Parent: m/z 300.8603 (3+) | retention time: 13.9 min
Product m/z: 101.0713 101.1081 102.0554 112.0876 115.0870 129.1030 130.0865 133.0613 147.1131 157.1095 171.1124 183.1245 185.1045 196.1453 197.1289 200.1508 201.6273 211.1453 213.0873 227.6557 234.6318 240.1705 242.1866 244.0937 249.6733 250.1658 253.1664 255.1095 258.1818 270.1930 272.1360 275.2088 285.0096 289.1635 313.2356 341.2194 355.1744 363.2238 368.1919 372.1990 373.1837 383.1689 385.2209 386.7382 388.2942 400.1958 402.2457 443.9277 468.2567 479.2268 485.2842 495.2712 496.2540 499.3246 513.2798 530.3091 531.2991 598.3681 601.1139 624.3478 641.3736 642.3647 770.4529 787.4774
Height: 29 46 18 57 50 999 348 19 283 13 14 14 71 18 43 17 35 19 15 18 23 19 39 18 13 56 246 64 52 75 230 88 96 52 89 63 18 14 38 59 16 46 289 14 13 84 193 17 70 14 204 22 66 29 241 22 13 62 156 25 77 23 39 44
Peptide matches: {"IRDQLKK": "almost certain, 98%"}
Mass error: +4.2 ppm; Intensity explained: 64%; Bond coverage: 6 of 6; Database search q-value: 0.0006; Order not fixed by the main ion series: none
Fragment matches: 147.1131 (y1) | 275.2088 (y2) | 388.2942 (y3) | 787.4774 (y6) | 270.1930 (b2) | 385.2209 (b3) | 513.2798 (b4) | 129.1030 (y1-18) | 130.0865 (y1-17) | 258.1818 (y2-17) | 499.3246 (y4-17) | 250.1658 (y4-17(2+)) | 770.4529 (y6-17) | 253.1664 (b2-17) | 368.1919 (b3-17) | 495.2712 (b4-18) | 496.2540 (b4-17) | 485.2842 (a4) | 400.1958 (internal RDQ) | 101.0713 (immonium Q) | 101.1081 (immonium K) | 112.0876 (immonium R-17)

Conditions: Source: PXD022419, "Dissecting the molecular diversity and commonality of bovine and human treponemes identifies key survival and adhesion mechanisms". Sample conditions: material: cell pellet. Digestion was done with trypsin. The instrument used was Q Exactive.